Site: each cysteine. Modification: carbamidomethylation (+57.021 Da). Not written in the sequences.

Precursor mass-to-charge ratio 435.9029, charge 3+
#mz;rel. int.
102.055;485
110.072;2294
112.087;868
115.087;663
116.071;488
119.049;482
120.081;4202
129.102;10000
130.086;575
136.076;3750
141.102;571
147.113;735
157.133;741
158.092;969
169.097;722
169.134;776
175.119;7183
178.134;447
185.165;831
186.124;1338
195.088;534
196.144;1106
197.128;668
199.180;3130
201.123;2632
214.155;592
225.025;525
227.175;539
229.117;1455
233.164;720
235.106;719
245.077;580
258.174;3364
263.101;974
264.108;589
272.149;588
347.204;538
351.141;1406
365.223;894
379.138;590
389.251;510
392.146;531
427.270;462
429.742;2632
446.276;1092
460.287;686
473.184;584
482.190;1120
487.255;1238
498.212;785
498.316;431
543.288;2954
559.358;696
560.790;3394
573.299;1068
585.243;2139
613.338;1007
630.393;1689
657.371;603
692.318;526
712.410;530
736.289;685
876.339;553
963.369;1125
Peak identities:
y1 175.119
y4²⁺ 258.174
y6²⁺ 365.223
y7²⁺ 429.742
y8²⁺ 487.255
y9²⁺ 560.790
b2 186.124
y1-NH3 158.092
y4-NH3 498.316
y5-NH3 613.338
y6-NH3 712.410
b2-NH3 169.097
int FDE 392.146
immonium E 102.055
immonium R-NH3 112.087
immonium F 120.081
Candidate peptides:
* GKFDEVDALRR | 99%
Modified residues: none; Molecular formula: C56H92N18O18; Calculated mass: 1304.6837 Da; Error: +2.4 ppm; Organism: Neurospora crassa; Order taken from the database: G1-K2, V6-D7, A8-R10

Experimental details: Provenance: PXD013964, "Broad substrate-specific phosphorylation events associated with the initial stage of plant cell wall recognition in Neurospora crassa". organism=Neurospora crassa. Recorded for this sample: strain: FGSC 2489; genotype: wild type; medium: Vogel's salts, pre-grown on 2% sucrose; treatment: glucomannodextrins; dose: 2 mM; time: 2 minute. The sample was digested using trypsin. Data acquired on Q Exactive.